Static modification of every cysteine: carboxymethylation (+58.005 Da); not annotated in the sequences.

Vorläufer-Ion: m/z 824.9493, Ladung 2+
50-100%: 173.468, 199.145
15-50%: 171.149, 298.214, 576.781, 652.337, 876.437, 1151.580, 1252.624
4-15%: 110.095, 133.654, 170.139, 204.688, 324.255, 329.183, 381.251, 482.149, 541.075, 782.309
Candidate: VVVVTGANSGIGFETAK (0.90)
PTMs: none
Chemical formula: C73H121N19O24
Monoisotopic mass: 1647.8832 Da
Error: +0.5 ppm
Backbone bonds with an ion: 5 of 16
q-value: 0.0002
From protein: WW domain-containing oxidoreductase (WWOX, Q9NZC7)
Protein's organism: Homo sapiens
Residues the ladder does not order: G6-I11, G12-K17
Matched peaks: 171.15 = a2+; 199.15 = b2+; 298.21 = b3+; 329.18 = internal-VTGA; 652.34 = y6+; 1151.58 = y12+; 1252.62 = y13+

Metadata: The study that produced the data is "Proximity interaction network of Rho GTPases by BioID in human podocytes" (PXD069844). Taxon: Homo sapiens. Sample conditions: material: immortalized podocytes, streptavidin pulldown; treatment: BioID bait Rac1; genotype: wild type. Proteolytic enzyme: trypsin. Source instrument: Orbitrap Fusion.